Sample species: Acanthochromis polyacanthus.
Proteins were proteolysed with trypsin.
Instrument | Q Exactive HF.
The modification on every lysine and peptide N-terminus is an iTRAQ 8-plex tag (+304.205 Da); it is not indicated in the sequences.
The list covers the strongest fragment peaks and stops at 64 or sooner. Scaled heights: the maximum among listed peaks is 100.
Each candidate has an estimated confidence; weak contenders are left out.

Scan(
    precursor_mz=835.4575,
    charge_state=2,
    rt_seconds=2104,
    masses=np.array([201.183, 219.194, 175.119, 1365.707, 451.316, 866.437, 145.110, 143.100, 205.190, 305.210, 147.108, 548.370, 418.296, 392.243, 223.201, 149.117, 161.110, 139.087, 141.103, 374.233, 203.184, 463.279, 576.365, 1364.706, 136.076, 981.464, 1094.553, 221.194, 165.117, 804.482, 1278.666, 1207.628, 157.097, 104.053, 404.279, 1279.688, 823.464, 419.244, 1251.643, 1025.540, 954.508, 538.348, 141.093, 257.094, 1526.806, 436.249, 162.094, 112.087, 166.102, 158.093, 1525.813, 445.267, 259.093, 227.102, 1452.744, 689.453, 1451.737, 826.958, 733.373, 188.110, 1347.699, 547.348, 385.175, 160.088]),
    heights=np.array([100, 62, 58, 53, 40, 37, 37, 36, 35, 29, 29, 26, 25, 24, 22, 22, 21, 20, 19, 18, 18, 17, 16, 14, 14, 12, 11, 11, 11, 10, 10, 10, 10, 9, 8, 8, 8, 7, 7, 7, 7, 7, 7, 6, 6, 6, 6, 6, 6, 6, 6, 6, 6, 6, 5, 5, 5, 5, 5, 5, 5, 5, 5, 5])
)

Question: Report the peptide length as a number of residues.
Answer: It has 12 residues.

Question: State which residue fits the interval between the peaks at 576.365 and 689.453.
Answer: The match is leucine or isoleucine (L/I): gap 113.088, residue mass 113.084.

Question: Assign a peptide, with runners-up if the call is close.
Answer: SALLDSFTNLER [almost certain]

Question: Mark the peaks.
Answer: R-NH3 immonium (112.087), y1-NH3 (158.093), y1 (175.119), whole tag (305.210), b1 (392.243), b2-H2O (445.267), b2 (463.279), a3 (548.370), b3 (576.365), b4 (689.453), b5 (804.482), prec-NH3^2+ (826.958), y7 (866.437), y8 (981.464), y9 (1094.553), y10 (1207.628), y11 (1278.666)